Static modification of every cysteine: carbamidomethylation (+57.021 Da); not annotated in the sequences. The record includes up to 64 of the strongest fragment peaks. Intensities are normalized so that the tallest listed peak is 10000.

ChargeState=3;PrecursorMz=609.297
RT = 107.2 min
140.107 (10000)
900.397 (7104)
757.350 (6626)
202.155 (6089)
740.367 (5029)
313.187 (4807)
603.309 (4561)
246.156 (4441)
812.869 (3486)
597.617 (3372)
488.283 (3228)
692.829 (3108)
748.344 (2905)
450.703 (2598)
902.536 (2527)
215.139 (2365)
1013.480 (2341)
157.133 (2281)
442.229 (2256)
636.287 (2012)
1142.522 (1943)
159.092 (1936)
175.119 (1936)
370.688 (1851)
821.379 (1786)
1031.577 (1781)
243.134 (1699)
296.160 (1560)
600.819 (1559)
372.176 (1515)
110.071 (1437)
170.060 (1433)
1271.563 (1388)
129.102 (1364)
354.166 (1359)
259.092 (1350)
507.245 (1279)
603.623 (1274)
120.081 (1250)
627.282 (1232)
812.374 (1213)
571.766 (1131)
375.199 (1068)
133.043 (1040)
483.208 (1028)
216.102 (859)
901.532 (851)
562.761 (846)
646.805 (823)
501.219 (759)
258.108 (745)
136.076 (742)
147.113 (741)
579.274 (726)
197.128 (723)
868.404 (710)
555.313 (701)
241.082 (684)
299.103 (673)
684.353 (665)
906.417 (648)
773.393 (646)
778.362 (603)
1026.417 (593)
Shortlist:
  K[Propionyl]QELEEICHDLEAR - very likely, 90%
PTMs: propionylation on K1; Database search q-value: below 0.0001; Protein: Myosin-9 (MYH9, P35579); Residues: 910-923; Stretches of unproven order: none
Ion assignments: 110.07 -> imm. H, 133.04 -> imm. C(cam), 157.13 -> a1, 175.12 -> y1, 215.14 -> internal-EL-CO, 241.08 -> internal-EE-H2O, 243.13 -> internal-EL, 246.16 -> y2, 258.11 -> internal-QE, 259.09 -> internal-EE, 296.16 -> b2-NH3, 313.19 -> b2, 354.17 -> internal-ELE-H2O, 370.69 -> y6^2, 372.18 -> internal-ELE, 375.20 -> y3, 442.23 -> b3, 450.70 -> y7^2, 488.28 -> y4, 501.22 -> internal-ELEE, 507.25 -> y8^2, 555.31 -> b4, 562.76 -> y9-H2O^2, 571.77 -> y9^2, 603.31 -> y5, 603.62 -> p-NH3^3, 627.28 -> y10-H2O^2, 636.29 -> y10^2, 684.35 -> b5, 692.83 -> y11^2, 740.37 -> y6, 748.34 -> y12-H2O^2, 757.35 -> y12^2, 812.37 -> y13-H2O^2, 812.87 -> y13-NH3^2, 821.38 -> y13^2, 900.40 -> y7, 1013.48 -> y8, 1142.52 -> y9, 1271.56 -> y10

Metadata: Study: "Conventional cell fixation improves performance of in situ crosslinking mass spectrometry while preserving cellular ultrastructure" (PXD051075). Organisms in this study: Escherichia coli and Homo sapiens. Digestion enzyme: trypsin. The measurements used Orbitrap Eclipse as the mass spectrometer and HCD for fragmentation.